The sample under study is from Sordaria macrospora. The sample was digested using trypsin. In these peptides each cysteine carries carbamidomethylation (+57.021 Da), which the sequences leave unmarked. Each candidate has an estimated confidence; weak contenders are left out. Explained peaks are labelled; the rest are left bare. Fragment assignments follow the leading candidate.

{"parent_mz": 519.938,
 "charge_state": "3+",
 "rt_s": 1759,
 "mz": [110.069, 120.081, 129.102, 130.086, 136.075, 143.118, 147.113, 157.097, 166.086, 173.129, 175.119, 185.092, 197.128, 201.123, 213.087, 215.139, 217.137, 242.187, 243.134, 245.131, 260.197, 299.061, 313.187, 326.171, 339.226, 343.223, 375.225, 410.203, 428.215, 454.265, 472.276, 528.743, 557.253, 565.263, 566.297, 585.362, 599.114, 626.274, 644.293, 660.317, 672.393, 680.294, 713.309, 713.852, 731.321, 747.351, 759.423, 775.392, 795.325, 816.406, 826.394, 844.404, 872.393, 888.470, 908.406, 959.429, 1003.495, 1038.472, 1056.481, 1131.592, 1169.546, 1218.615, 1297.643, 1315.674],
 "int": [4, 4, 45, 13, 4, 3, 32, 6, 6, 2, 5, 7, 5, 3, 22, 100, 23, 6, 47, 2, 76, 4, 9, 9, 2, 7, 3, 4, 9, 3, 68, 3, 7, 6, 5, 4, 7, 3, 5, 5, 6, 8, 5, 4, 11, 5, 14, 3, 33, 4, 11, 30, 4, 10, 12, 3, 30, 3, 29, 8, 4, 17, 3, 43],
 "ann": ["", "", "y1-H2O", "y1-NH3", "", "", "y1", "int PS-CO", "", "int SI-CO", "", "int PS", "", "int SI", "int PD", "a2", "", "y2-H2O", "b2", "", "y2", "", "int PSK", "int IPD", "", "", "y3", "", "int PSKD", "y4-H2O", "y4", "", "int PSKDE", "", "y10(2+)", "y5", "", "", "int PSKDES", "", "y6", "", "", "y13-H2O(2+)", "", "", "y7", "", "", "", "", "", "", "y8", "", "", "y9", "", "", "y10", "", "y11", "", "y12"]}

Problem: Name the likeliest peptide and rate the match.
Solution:
1. IEPSKDESSIPDIK, 0.99

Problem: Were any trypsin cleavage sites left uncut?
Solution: The peptide has 1, after K5.

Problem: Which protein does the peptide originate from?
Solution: Autophagy-related protein 2 (SMACR_05551, A0A8S8ZW19), residues 676 to 689.

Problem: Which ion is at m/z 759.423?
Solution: The ion observed at m/z 759.423 is y7. It represents the last 7 residues (SSIPDIK), charge 1+.

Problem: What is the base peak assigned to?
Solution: The ion at m/z 215.139 is a2, corresponding to the first 2 residues (IE), charge 1+, minus CO.